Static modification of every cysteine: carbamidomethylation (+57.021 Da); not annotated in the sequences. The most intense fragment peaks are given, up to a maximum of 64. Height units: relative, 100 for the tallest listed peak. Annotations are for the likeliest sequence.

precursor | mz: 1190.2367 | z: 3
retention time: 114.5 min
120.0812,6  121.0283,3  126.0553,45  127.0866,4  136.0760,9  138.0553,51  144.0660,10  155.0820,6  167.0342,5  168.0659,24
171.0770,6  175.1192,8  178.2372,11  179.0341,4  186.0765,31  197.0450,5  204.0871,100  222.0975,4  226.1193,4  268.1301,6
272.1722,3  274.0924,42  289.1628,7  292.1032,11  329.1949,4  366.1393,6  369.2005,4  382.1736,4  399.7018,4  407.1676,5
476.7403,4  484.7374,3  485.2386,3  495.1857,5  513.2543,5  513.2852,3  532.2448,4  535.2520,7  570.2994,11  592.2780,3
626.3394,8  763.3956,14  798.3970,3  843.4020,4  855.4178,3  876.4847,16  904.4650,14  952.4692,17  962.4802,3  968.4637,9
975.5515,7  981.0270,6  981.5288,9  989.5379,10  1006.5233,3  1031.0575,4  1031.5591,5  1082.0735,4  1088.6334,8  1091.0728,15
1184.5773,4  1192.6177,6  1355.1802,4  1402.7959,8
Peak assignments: 175.1192 = y1 +R, 289.1628 = y2 +N, 513.2543 = y4 +SH, 626.3394 = y5 +L, 763.3956 = y6 +H, 876.4847 = y7 +L, 975.5515 = y8 +V, 1088.6334 = y9 +L, 1402.7959 = y12 +SNL, 138.0553 = HexNAc fragment, 144.0660 = HexNAc fragment, 168.0659 = HexNAc-2H2O, 186.0765 = HexNAc-H2O, 204.0871 = HexNAc, 366.1393 = HexHexNAc, 989.5379 = Y0^2, 1091.0728 = Y1^2, 1192.6177 = Y2^2, 120.0812 = immonium F
Ranked matches:
* NSFNISNLLVLHLSHNR plus an N-glycan near 1591 Da; its composition is open - highly likely
Precursor neutral mass: 3567.688 Da

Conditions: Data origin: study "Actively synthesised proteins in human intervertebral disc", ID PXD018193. Organism of origin: Homo sapiens. Sample details: material: annulus fibrosus; clinical group: adolescent idiopathic scoliosis (young, non-degenerated); treatment: ex vivo explant culture with heavy arginine and lysine in hypoxia (1% oxygen); time: 7 days; medium: arginine- and lysine-free alpha-MEM with 10% dialysed FBS, Arg6 and Lys4. Enzyme used for proteolysis: trypsin. The instrument was Orbitrap Fusion Lumos, and the fragmentation method was HCD.